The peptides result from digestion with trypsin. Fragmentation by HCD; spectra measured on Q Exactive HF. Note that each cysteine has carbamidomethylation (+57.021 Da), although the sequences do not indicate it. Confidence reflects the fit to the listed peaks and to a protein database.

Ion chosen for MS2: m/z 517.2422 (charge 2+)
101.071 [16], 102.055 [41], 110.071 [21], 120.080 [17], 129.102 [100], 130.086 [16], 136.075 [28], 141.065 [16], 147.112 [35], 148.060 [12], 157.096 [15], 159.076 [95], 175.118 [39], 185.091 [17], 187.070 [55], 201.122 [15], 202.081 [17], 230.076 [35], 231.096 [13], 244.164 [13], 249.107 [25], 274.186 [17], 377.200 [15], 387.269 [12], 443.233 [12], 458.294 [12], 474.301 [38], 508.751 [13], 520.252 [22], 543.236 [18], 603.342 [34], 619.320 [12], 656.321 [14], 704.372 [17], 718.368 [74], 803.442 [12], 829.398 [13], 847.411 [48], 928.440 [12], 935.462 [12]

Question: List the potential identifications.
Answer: DAEDESLVR
Estimated confidence: confident

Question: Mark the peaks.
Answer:
a2: 159.076
y6: 718.368
b2: 187.070
y7: 847.411
imm. E: 102.055
y1: 175.118
y4: 474.301
y5: 603.342
y2: 274.186
internal-SL: 201.122
y7-H2O: 829.398
y3: 387.269

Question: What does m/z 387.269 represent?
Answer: The ion at m/z 387.269 is y3, corresponding to the last 3 residues (LVR), charge 1+.

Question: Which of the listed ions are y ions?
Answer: y1, y2, y3, y4, y5, y6 and y7.